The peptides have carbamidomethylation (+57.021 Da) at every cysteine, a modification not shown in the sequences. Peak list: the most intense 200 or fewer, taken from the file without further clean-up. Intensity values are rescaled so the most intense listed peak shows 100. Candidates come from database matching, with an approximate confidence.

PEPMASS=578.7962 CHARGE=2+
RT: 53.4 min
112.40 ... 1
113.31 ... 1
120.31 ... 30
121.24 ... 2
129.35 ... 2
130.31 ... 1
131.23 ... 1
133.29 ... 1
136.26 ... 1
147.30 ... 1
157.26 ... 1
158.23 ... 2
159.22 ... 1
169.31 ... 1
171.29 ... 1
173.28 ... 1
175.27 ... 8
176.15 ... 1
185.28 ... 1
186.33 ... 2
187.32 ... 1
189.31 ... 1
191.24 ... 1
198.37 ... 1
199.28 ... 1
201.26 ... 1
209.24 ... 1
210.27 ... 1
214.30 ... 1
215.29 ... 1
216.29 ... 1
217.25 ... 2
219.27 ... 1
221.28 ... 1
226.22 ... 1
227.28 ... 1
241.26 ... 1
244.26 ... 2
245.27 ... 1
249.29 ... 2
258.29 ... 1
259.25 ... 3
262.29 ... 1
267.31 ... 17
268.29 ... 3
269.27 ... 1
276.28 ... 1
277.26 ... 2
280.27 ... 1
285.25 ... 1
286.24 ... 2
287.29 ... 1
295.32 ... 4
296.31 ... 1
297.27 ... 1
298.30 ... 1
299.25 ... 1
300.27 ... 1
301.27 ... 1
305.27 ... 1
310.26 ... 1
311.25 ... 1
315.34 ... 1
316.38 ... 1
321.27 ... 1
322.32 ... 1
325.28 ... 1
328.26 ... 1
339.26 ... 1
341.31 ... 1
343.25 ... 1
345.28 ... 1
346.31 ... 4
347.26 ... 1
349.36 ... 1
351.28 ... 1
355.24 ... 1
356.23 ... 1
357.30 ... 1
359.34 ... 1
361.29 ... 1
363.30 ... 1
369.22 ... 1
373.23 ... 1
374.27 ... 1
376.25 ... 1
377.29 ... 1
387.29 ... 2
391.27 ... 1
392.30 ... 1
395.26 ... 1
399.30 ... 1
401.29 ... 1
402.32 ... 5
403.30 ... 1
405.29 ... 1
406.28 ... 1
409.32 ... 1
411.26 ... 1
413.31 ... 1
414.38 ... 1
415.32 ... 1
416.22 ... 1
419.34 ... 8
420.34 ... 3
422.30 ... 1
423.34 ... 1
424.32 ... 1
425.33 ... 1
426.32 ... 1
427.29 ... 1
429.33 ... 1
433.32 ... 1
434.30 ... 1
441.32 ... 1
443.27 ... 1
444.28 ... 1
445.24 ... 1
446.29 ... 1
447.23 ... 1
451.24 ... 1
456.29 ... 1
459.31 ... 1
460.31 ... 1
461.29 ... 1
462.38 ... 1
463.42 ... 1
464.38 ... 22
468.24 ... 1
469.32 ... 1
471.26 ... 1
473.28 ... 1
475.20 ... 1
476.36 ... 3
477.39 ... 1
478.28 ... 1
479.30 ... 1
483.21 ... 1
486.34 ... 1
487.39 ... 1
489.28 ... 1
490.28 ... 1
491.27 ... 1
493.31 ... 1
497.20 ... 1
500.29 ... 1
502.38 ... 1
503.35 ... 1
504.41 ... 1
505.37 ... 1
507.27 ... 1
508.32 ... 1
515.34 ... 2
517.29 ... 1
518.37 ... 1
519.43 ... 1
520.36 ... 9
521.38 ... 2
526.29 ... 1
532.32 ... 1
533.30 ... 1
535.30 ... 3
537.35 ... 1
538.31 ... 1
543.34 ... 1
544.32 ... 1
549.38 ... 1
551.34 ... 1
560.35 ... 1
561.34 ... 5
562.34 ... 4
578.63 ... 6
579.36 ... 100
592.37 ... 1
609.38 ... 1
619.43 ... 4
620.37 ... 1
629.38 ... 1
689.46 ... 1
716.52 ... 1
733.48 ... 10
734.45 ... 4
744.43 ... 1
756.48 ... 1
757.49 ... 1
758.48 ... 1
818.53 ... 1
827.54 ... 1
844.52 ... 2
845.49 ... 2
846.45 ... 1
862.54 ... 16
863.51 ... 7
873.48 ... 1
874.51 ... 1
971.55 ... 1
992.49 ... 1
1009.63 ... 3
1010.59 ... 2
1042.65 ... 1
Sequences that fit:
1. FFENVTPFR | 99%
Chemical formula: C56H77N13O14 | Error: +5.7 ppm | Cleavages seen: 8 of 8 | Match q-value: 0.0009
Identified fragments: y1 = 175.27, a2 = 267.31, b2-H2O = 277.26, b2 = 295.32, y2-NH3 = 305.27, y2 = 322.32, y3-H2O = 401.29, y3-NH3 = 402.32, y3-NH3 13C = 403.30, y3 = 419.34, y3 13C = 420.34, b3 = 424.32, y4-NH3 = 503.35, y4-NH3 13C = 504.41, y4 = 520.36, y5 = 619.43, y5 13C = 620.37, y6 = 733.48, y6 13C = 734.45, b7-NH3 = 818.53, y7-H2O = 844.52, y7-NH3 = 845.49, y7-NH3 13C = 846.45, y7 = 862.54, y7 13C = 863.51, y8 = 1009.63, y8 13C = 1010.59

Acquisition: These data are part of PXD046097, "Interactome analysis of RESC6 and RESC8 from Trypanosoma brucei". The biological source of the sample is Trypanosoma brucei. Sample conditions: strain: procyclic form 29-13; material: mitochondrial extract; extract: streptavidin pulldown of biotinylated proteins; genotype: RESC8-TurboID, RESC14 RNAi. The digest was prepared with trypsin. Peptides were fragmented with HCD and the spectra were recorded on Orbitrap Fusion Lumos. Fragments were measured at unit resolution, so match them within 0.5 m/z.